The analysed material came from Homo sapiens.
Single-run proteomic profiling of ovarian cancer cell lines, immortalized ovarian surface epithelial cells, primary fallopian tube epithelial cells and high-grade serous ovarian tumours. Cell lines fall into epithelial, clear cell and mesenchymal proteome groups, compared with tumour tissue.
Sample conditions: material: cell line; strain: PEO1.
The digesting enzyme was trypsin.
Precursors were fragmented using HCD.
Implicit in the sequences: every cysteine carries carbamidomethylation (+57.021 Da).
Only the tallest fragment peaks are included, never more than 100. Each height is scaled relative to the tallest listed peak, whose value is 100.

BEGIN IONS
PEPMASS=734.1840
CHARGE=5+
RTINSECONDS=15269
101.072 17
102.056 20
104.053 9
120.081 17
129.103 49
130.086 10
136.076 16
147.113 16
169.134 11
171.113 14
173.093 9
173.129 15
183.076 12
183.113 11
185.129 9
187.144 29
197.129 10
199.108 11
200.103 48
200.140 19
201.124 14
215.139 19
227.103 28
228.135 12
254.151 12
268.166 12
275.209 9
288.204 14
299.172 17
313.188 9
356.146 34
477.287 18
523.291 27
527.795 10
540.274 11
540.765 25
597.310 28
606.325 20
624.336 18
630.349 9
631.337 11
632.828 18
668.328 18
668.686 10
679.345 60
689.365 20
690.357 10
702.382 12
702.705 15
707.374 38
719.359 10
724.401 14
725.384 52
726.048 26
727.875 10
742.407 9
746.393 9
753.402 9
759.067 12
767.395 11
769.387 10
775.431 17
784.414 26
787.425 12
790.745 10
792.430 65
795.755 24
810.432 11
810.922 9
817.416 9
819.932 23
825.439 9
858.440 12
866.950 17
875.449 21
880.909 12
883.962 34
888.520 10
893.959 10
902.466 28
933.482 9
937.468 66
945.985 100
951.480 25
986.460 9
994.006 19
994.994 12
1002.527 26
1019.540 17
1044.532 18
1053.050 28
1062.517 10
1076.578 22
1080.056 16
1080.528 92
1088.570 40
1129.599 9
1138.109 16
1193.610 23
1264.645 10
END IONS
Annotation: 147.113 -> y1; 275.209 -> y2; 477.287 -> y4; 679.345 -> y6; 792.430 -> y7; 1076.578 -> y10; 866.950 -> y16^2; 902.466 -> y17^2; 945.985 -> y18^2; 1002.527 -> y19^2; 668.686 -> y19^3; 1053.050 -> y20^2; 1088.570 -> y21^2; 726.048 -> y21^3; 1138.109 -> y22^2; 759.067 -> y22^3; 825.439 -> y24^3; 523.291 -> b5; 624.336 -> b6; 725.384 -> b7; 951.480 -> b9; 1080.528 -> b10; 540.765 -> b10^2; 1193.610 -> b11; 597.310 -> b11^2; 1264.645 -> b12; 632.828 -> b12^2; 746.393 -> b14^2; 129.103 -> y1-H2O; 130.086 -> y1-NH3; 858.440 -> y16-NH3^2; 893.959 -> y17-NH3^2; 937.468 -> y18-NH3^2; 994.006 -> y19-NH3^2; 1080.056 -> y21-NH3^2; 1129.599 -> y22-NH3^2; 606.325 -> b6-H2O; 707.374 -> b7-H2O; 1062.517 -> b10-H2O; 1044.532 -> b21-H2O^2; 299.172 -> a3; 169.134 -> internal-PV-CO; 171.113 -> internal-VA; 173.093 -> internal-AT; 173.129 -> internal-VT-CO; 183.113 -> internal-VT-H2O; 185.129 -> internal-IA; 187.144 -> internal-TI-CO; 197.129 -> internal-PV; 199.108 -> internal-TP; 200.103 -> internal-AQ; 200.140 -> internal-QV-CO; 201.124 -> internal-VT; 215.139 -> internal-TI; 227.103 -> internal-PE; 228.135 -> internal-QV; 313.188 -> internal-SKP; 356.146 -> internal-PEE; 668.328 -> internal-PEEIAQ; 101.072 -> immonium Q; 102.056 -> immonium E; 104.053 -> immonium M
Peptide call: [Gln->pyro-Glu]-QSKPVTTPEEIAQVATISANGDKEIGNIISDAMKK - high, 99%
Molecular formula: C157H264N42O56S
Intensity explained: 74%
Cleavages seen: 20 of 34
Taxon: Homo sapiens
Precursor neutral mass: 3665.884 Da
Stretches of unproven order: Q1-V5, P8-E9, N20-I25, G26-I28, S30-D31, A32-M33